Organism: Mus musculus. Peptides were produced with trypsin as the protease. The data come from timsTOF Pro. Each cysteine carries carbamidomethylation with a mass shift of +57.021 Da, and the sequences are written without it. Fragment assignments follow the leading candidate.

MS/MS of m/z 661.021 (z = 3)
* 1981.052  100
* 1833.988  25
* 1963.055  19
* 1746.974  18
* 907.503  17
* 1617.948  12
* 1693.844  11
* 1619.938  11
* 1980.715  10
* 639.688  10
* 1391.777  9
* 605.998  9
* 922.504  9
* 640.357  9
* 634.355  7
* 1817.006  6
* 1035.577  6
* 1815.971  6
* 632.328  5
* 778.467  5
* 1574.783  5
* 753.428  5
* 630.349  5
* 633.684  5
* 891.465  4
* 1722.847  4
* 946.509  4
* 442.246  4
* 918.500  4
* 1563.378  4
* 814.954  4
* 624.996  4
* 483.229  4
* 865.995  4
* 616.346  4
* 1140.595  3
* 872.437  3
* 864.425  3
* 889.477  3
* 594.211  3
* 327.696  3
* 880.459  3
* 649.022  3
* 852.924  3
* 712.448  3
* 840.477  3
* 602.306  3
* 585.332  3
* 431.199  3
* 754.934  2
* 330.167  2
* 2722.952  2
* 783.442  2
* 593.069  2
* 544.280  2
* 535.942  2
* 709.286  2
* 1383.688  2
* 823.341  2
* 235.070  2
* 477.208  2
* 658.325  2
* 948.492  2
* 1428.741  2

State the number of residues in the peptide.
16 residues.

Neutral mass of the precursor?
It comes to 1980.041 Da, via (m/z − 1.00728) × 3.

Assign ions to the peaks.
precursor 1981.052 | y15 1833.988 | y14 1746.974 | y7 907.503 | y13 1617.948 | precursor-CH4SO^3+ 639.688 | y11 1391.777 | y15-NH3 1817.006 | y8 1035.577 | y15-H2O 1815.971 | y10^2+ 632.328 | y6 778.467 | b13 1574.783 | b8 946.509 | a8 918.500 | y7-H2O 889.477 | b14-NH3^2+ 852.924 | b10^2+ 602.306 | int. SEL 330.167 | b2 235.070 | b4 477.208 | b11-NH3^2+ 658.325

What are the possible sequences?
M[Oxidation]SELLKEVQEENKFLK (99%)

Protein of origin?
Kinectin (Ktn1, Q61595), residues 939 to 954; the same sequence is also encoded elsewhere (other genes: 1).

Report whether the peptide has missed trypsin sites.
Cleavage did not occur after K6 and K13; the total is 2.

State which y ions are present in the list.
y6, y7, y8, y10, y11, y13, y14 and y15.

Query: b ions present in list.
b2, b4, b8, b10 and b13.